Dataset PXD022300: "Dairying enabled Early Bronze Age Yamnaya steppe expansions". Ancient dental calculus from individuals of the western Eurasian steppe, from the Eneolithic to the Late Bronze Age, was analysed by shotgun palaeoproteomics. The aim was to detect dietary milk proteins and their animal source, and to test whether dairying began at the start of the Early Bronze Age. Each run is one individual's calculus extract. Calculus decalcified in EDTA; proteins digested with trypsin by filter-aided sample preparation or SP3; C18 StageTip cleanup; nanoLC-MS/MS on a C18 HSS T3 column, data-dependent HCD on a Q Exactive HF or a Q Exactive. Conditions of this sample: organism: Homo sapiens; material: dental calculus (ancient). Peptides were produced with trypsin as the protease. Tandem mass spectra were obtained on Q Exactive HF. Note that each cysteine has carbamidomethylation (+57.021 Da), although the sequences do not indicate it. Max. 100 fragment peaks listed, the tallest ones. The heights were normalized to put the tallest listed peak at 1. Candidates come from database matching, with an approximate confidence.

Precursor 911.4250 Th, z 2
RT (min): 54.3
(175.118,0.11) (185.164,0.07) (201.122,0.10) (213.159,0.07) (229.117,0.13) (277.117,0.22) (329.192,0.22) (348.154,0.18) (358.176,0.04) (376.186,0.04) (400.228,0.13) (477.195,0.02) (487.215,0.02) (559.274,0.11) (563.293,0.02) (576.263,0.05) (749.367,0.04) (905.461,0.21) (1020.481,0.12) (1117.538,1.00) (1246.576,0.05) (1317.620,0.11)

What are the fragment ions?
175.118 [y1], 329.192 [y3], 400.228 [y4], 563.293 [y5], 749.367 [y6], 905.461 [y8], 1020.481 [y9], 1117.538 [y10], 559.274 [y10^2], 1246.576 [y11], 1317.620 [y12], 229.117 [b2], 376.186 [b3], 576.263 [b5], 358.176 [b3-H2O], 487.215 [b4-H2O], 201.122 [a2], 277.117 [internal FE], 348.154 [internal FEA], 477.195 [internal FEAE]

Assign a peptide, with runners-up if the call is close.
1. EVFEAEPDGVWYAPGR (99%)

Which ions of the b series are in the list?
b2, b3 and b5.

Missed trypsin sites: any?
There are none.